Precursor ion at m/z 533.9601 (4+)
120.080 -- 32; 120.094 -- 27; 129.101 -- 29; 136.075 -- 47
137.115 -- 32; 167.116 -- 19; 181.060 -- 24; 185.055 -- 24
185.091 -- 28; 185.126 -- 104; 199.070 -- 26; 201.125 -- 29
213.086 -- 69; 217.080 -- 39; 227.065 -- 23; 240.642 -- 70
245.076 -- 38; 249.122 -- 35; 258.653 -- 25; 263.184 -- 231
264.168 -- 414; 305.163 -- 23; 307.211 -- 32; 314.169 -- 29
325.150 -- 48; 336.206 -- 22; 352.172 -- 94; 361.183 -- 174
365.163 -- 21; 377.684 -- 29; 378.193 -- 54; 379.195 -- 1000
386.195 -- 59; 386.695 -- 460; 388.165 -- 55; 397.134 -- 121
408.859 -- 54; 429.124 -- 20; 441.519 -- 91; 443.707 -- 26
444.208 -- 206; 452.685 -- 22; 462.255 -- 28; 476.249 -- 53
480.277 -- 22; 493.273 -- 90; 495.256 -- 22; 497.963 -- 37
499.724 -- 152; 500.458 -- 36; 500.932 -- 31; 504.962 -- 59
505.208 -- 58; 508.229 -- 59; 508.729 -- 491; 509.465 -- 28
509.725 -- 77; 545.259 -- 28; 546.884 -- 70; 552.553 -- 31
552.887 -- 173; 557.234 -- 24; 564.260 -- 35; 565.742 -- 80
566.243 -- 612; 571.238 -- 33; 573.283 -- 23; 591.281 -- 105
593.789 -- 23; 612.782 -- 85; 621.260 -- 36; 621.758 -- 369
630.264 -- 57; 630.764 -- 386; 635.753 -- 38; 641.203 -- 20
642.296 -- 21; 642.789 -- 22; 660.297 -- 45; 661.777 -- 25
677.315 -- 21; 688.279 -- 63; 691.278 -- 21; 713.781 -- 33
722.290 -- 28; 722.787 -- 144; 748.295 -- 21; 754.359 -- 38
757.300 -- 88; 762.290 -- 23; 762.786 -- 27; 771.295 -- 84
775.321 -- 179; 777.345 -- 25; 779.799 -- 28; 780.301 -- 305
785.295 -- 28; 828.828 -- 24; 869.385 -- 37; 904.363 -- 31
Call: R[+10.0083]PDPDS[+79.9663]DEDEDYER[+10.0083]ER[+10.0083]
Confidence in the match: very strong
Mods: a heavy SILAC label on R1, phosphorylation on S6, a heavy SILAC label on R14 and a heavy SILAC label on R16 | Formula: C62[13C]18H120N13[15N]12O40P | Mass error: +0.1 ppm | Share of listed intensity explained: 65% | Backbone bonds with an ion: 13 of 15 | Neutral mass: 2131.811 Da | Residues whose order the peaks leave open: R1-P2, D5-S6
Annotated peaks: [(136.075, "Imm-Y"), (167.116, "y1-18"), (185.091, "int(PD-28)"), (185.126, "y1"), (213.086, "int(PD)"), (217.080, "int(DE-28)"), (227.065, "int(DE-18)"), (240.642, "y3(2+)"), (245.076, "int(DE)"), (264.168, "b2"), (305.163, "y4(2+)"), (314.169, "y2"), (361.183, "b3-18"), (379.195, "b3"), (386.695, "y5(2+)"), (388.165, "b7-98(2+)"), (444.208, "y6(2+)"), (452.685, "b8-98(2+)"), (476.249, "b4"), (480.277, "y3"), (499.724, "y7-18(2+)"), (508.729, "y7(2+)"), (509.465, "precursor-98(4+)"), (557.234, "y8-18(2+)"), (566.243, "y8(2+)"), (621.758, "y9-18(2+)"), (630.764, "y9(2+)"), (660.297, "b6-98"), (688.279, "y10(2+)"), (722.787, "y11-98(2+)"), (775.321, "b7-98"), (780.301, "y12-98(2+)"), (828.828, "y13-98(2+)"), (904.363, "b8-98")]

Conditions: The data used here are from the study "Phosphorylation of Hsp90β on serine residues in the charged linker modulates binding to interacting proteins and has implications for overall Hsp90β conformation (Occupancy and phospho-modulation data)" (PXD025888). The sample was sourced from Homo sapiens. Spectrometer: Orbitrap Fusion.